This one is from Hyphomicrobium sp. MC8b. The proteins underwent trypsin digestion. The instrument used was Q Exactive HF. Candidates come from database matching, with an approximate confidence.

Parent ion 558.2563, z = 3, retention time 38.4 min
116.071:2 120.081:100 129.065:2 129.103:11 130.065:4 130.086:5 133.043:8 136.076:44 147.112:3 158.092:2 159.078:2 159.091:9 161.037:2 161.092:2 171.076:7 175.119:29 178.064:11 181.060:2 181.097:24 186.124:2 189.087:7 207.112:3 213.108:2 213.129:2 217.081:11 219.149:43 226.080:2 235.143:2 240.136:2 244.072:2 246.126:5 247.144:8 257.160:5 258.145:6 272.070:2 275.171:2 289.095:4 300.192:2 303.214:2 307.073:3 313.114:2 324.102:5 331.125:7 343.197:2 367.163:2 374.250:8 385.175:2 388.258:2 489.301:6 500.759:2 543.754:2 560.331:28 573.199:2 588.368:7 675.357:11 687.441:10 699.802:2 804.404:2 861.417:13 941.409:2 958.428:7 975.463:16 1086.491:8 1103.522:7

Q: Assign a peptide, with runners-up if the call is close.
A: FVYC(cam)QNGEDWAKR (99%)

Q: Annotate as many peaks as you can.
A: immonium F (120.081), immonium Y (136.076), a2+ (219.149), y1+ (175.119), y4+ (560.331), y8+ (975.463), y7+ (861.417), y5+ (675.357), immonium W (159.091), immonium C(cam) (133.043), b2+ (247.144), y3+ (374.250), y9-NH3+ (1086.491), y8-NH3+ (958.428), y9+ (1103.522), int YC(cam) (324.102), int C(cam)Q (289.095), y6+ (804.404), y1-NH3+ (158.092), y2+ (303.214), y9-NH3++ (543.754)